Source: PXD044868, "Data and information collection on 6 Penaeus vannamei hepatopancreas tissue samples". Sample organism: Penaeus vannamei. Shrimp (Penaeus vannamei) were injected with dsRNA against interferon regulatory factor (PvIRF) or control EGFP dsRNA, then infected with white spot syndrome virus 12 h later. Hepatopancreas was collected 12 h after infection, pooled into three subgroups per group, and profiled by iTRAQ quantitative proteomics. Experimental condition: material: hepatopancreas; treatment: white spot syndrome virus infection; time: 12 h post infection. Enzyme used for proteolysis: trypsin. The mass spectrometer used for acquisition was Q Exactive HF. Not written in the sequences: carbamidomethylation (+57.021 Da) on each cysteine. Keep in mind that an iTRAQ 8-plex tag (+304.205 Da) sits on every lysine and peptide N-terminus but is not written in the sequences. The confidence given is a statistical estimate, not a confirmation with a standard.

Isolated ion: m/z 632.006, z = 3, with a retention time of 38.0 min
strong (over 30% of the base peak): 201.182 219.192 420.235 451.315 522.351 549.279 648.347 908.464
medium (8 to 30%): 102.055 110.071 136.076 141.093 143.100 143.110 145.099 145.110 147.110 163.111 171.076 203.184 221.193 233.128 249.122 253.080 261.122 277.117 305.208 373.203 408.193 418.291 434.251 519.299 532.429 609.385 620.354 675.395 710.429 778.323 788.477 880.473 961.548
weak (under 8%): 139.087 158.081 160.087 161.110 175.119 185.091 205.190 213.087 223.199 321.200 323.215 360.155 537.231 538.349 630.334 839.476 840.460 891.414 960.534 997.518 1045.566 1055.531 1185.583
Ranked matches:
#1 N(+0.98)EVPYFETSAK	99%
Formula: C72[13C]14H132N18[15N]2O27; Theoretical neutral mass: 1892.9981 Da; Intensity explained: 51%; Backbone bonds with an ion: 9 of 10; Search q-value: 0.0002; Source protein: Rab7 (D2DW56); Species: Penaeus vannamei; Precursor neutral mass: 1892.996 Da; Order not shown by the fragments: P4-Y5
Labelled peaks:
102.06,imm(E)
136.08,imm(Y)
233.13,PY-CO internal
249.12,FE-CO internal
261.12,PY internal
277.12,FE internal
420.24,b1+
451.32,y1+
522.35,y2+
537.23,PYFE internal
549.28,b2+
609.39,y3+
620.35,a3+
630.33,b3-H2O+
648.35,b3+
710.43,y4+
839.48,y5+
880.47,a5+
908.46,b5+
1055.53,b6+